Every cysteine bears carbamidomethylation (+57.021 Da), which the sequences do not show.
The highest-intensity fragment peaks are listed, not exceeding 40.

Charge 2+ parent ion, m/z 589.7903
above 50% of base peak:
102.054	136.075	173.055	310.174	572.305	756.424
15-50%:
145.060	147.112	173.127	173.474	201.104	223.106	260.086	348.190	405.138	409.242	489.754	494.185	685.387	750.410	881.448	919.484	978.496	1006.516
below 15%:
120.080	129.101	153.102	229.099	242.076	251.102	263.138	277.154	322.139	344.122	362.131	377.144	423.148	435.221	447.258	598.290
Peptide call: (carb)-ESYAIYVYK, highly likely, 90%
Elemental formula: C56H79N11O17
Monoisotopic mass: 1177.5655 Da
Order not shown by the fragments: none
Ion assignments:
ion	m/z
immonium E	102.054
y1-H2O+	129.101
immonium Y	136.075
a1+	145.060
y1+	147.112
b1+	173.055
internal-SY-CO	223.106
b2-H2O+	242.076
internal-SY	251.102
b2+	260.086
internal-YV	263.138
internal-IY	277.154
y2+	310.174
internal-SYA	322.139
internal-YAI	348.190
b3-H2O+	405.138
y3+	409.242
b3+	423.148
internal-SYAI	435.221
internal-AIYV	447.258
b4+	494.185
y4+	572.305
y5+	685.387
y6+	756.424
y7+	919.484
y8+	1006.516

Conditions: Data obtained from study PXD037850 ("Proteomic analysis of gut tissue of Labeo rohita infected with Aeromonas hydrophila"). organism=Labeo rohita. Conditions of this sample: material: intestine tissue; treatment: vehicle (PBS injection); time: 48 hours post infection. The proteins had been digested by trypsin. Instrument used: Orbitrap Fusion. Fragmentation used: HCD.